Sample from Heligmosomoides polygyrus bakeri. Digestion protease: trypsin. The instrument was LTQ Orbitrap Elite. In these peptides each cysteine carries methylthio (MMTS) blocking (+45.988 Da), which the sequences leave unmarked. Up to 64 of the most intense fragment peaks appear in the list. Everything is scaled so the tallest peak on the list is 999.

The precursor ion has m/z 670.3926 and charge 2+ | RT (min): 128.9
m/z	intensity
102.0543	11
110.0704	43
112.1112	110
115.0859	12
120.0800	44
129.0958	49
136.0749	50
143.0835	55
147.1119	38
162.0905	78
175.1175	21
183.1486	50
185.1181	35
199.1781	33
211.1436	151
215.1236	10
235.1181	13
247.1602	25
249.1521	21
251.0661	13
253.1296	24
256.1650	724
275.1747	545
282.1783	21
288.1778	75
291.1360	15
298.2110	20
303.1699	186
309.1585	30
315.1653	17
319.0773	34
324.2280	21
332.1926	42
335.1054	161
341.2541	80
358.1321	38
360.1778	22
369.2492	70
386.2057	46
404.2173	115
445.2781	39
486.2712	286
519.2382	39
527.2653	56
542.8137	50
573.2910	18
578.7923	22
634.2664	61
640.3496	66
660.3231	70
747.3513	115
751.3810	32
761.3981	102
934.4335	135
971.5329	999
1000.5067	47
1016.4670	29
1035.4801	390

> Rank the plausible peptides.
AALLPLANMIQGK 0.99

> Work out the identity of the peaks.
115.0859 (a2) | 143.0835 (b2) | 147.1119 (y1) | 183.1486 (internal-LP-CO) | 211.1436 (internal-LP) | 256.1650 (b3) | 298.2110 (internal-ALL) | 315.1653 (y3-NH3) | 324.2280 (internal-LLP) | 332.1926 (y3) | 341.2541 (a4) | 369.2492 (b4) | 445.2781 (y4) | 486.2712 (y9(2+)) | 527.2653 (internal-PLANM) | 542.8137 (y10(2+)) | 640.3496 (internal-PLANMI) | 761.3981 (y7) | 971.5329 (y9)

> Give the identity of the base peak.
The ion at m/z 971.5329 is y9, corresponding to the last 9 residues (PLANMIQGK), charge 1+.

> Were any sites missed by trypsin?
None.

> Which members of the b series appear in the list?
b2, b3 and b4.